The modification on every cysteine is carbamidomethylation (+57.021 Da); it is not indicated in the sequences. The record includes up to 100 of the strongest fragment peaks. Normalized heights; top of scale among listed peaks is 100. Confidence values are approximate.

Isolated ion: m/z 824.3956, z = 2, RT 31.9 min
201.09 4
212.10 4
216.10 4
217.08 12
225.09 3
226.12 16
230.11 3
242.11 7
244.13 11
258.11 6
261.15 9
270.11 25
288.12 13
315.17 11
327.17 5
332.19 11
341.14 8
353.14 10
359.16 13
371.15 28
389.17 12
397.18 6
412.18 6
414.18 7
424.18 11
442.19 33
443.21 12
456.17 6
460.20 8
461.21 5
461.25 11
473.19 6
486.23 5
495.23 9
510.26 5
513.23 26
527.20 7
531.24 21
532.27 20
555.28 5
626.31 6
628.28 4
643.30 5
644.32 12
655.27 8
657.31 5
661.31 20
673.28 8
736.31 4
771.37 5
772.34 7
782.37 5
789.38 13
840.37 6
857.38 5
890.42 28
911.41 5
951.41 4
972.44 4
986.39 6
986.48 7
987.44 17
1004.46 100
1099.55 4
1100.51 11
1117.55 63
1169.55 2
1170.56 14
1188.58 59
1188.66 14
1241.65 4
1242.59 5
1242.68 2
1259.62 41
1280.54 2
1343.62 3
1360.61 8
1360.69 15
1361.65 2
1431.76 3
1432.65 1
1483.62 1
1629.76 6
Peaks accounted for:
m/z 201.09: internal EA
m/z 212.10: internal TQ-H2O
m/z 216.10: internal NT
m/z 217.08: b2
m/z 230.11: internal TQ
m/z 244.13: y2-NH3
m/z 258.11: internal QE
m/z 261.15: y2
m/z 270.11: b3-H2O
m/z 288.12: b3
m/z 315.17: y3-NH3
m/z 332.19: y3
m/z 359.16: internal TQE
m/z 371.15: b4-H2O
m/z 389.17: b4
m/z 442.19: b5-H2O
m/z 460.20: b5
m/z 513.23: b6-H2O
m/z 531.24: b6
m/z 532.27: y5
m/z 626.31: b7-H2O
m/z 643.30: y6-H2O
m/z 644.32: b7
m/z 661.31: y6
m/z 771.37: y7-H2O
m/z 772.34: y7-NH3
m/z 789.38: y7
m/z 890.42: y8
m/z 987.44: y9-NH3
m/z 1004.46: y9
m/z 1099.55: y10-H2O
m/z 1100.51: y10-NH3
m/z 1117.55: y10
m/z 1169.55: b12-H2O
m/z 1170.56: y11-H2O
m/z 1188.58: y11
m/z 1242.59: y12-NH3
m/z 1259.62: y12
m/z 1343.62: y13-NH3
m/z 1360.69: y13
First choice: DTATAAINTQEAEANK
Confidence in the match: high
PTMs: none; Error: +1.1 ppm; Bonds covered: 12 of 15; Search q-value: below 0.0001; Neutral mass: 1646.777 Da; Stretches of unproven order: D1-T2, A12-E13, N15-K16

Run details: Species sampled: Oncorhynchus mykiss. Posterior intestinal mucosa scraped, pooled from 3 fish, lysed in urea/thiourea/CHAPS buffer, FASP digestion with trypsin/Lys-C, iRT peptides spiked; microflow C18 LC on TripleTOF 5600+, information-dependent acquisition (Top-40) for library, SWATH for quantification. Recorded for this sample: material: posterior intestinal mucosa; treatment: Yersinia ruckeri biotype 2 (A7959-11) bath exposure; time: 3 days post exposure; extract: FASP tryptic digest. Cleaved with trypsin. Instrument | TripleTOF 5600.